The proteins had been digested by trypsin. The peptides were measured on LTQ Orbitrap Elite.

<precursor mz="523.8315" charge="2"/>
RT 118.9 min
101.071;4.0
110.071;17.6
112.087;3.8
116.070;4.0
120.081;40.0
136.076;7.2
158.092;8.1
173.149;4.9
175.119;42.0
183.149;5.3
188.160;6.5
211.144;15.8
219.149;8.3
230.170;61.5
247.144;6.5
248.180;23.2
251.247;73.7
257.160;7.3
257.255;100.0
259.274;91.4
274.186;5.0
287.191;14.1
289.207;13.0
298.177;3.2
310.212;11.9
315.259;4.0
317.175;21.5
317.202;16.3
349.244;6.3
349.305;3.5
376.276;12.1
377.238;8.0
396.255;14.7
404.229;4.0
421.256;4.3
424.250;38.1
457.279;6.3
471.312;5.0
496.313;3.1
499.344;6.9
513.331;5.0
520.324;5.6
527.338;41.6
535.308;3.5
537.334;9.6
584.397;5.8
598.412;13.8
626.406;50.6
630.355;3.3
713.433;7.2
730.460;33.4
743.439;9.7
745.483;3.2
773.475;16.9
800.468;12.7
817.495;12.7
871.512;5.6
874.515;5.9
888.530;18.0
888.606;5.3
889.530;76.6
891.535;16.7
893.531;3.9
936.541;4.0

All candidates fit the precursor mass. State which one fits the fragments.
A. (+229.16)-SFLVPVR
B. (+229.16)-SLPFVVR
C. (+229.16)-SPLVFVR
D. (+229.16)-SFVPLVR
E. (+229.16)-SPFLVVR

Answer: C
b and y ions that find a matching peak: 5 for A, 7 for B, 9 for C, 5 for D and 5 for E.

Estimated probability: 0.98
Identified fragments:
112.087 → imm(R-NH3)
120.081 → imm(F)
158.092 → y1-NH3
175.119 → y1
230.170 → tag ion
257.160 → y2-NH3
274.186 → y2
289.207 → a1
310.212 → int(PLV)
317.202 → b1
404.229 → y3-NH3
421.256 → y3
457.279 → int(PLVF)
499.344 → a3
520.324 → y4
527.338 → b3
598.412 → a4
626.406 → b4
713.433 → y6-NH3
730.460 → y6
745.483 → a5
773.475 → b5
Further peaks fit a co-eluting peptide: (+229.16)-AIGLTDAWHK(+229.16) (3+, m/z 523.98): y1 376.276, b3 471.312, y2 513.331, b4 584.397, b6 800.468, b7 871.512